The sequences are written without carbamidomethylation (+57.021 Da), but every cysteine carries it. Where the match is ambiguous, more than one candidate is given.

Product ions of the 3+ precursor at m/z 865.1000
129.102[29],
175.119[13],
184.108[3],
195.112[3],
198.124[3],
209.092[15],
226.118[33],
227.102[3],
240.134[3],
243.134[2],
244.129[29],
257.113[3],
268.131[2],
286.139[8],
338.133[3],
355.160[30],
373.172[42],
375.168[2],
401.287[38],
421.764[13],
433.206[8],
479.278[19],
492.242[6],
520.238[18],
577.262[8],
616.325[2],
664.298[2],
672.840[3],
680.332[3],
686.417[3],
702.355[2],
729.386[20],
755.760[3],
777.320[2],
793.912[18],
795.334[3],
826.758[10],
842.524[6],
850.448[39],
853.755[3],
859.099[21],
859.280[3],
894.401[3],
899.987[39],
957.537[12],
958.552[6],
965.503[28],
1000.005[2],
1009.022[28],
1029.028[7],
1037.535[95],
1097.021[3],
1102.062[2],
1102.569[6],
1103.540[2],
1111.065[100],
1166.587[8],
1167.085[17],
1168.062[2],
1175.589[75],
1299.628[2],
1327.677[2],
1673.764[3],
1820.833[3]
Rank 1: DKEFGSMVLELNASDDRGIDIIR (confidence 0.99)
Monoisotopic mass: 2592.2854 Da
Organism: Homo sapiens
Precursor neutral mass: 2592.278 Da
Residues whose order the peaks leave open: N12-D15, G18-D20
Peak annotations: 1111.07 -> y20++, 1037.54 -> y19++, 1175.59 -> y21++, 373.17 -> b3, 899.99 -> y16++, 850.45 -> y15++, 401.29 -> y3, 226.12 -> b2-H2O, 355.16 -> b3-H2O, 244.13 -> b2, 1009.02 -> y18++, 965.50 -> y17++, 859.10 -> p-H2O+++, 729.39 -> y13++, 479.28 -> y8++, 793.91 -> y14++, 520.24 -> b4, 1167.09 -> y21-NH3++, 175.12 -> y1, 421.76 -> y7++, 957.54 -> y8, 826.76 -> y22+++, 286.14 -> internal GID, 577.26 -> b5, 1166.59 -> y21-H2O++, 1029.03 -> y19-NH3++, 492.24 -> a4, 842.52 -> y7, 672.84 -> y12++, 686.42 -> y6, 227.10 -> b2-NH3, 795.33 -> b7, 1097.02 -> b20++, 894.40 -> b8, 1000.01 -> y18-H2O++, 664.30 -> b6, 777.32 -> b7-H2O, 1102.06 -> y20-H2O++, 375.17 -> internal GSMV, 243.13 -> internal LE

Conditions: The biological source of the sample is Homo sapiens. Proteins were subjected to digestion with trypsin. Fragmentation = HCD.